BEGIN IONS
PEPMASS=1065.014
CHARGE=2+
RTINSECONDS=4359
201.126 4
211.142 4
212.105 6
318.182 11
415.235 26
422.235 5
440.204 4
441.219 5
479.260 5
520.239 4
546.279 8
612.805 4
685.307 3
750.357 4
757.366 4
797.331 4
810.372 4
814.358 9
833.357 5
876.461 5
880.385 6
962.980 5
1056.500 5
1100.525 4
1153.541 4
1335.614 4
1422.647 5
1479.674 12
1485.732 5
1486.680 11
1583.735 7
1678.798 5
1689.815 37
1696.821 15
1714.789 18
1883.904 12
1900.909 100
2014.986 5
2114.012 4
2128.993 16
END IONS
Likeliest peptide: DIPNPIGSENSEKTTMPLW
Assignment confidence: 99%
Modifications: none | Formula: C93H145N23O32S | Calculated mass: 2128.0147 Da | Share of listed intensity explained: 67% | Cleavages seen: 10 of 18 | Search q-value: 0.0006 | Observed mass: 2128.013 Da
Fragment matches:
201.126,a2
211.142,int IP
318.182,y2
415.235,y3
479.260,int PNPIG
520.239,b5-NH3
546.279,y4
876.461,y7
962.980,b18++
1056.500,precursor-NH3++
1335.614,y11
1422.647,y12
1479.674,y13
1583.735,b15
1689.815,y15
1714.789,b16
1883.904,y17-NH3
1900.909,y17

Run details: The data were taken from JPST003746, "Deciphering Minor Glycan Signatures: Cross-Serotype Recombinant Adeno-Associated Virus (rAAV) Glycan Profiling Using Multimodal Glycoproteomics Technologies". The study profiles minor glycan signatures in recombinant adeno-associated virus preparations across serotypes using lectin microarrays and LC-MS/MS glycoproteomics. Runs compare Urtica dioica lectin (UDA) single-step protein-level enrichment with UDA protein/glycopeptide dual enrichment around Asp-N digestion, on vectors of different serotypes including empty capsids. Recorded for this sample: organism: adeno-associated virus (recombinant vector); strain: AAV serotype 5; material: purified recombinant AAV vector preparation. The digesting enzyme was Asp-N. Data acquired on timsTOF fleX MALDI-2.